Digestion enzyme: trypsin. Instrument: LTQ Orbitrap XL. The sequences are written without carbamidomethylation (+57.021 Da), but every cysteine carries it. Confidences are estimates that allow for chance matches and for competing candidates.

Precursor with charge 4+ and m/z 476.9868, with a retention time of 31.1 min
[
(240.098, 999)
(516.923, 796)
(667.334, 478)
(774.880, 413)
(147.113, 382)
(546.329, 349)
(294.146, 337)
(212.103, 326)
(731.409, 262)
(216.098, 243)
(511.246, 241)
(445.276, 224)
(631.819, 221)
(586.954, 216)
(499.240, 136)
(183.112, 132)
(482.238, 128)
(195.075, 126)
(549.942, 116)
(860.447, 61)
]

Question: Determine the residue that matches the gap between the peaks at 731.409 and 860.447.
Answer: The step is 129.038; glutamate (E) has residue mass 129.043 and matches it.

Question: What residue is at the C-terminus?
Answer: Lysine, written K.

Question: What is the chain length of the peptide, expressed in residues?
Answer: 17 residues long.

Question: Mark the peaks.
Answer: 240.098 is b2-H2O; 516.923 is y14+++; 667.334 is y12++; 774.880 is y14++; 147.113 is y1; 546.329 is y5; 731.409 is y7; 216.098 is int. SQ; 445.276 is y4; 631.819 is y11++; 586.954 is b16+++; 549.942 is y15+++; 860.447 is y8

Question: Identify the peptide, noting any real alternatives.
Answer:
1. EQVSQAHQHEGQTGQLK (0.99)

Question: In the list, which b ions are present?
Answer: b16.

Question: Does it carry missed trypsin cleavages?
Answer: Missed cleavages: none.

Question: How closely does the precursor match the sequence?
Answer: By calculation the m/z is 476.9857, which means an error of +2.3 ppm.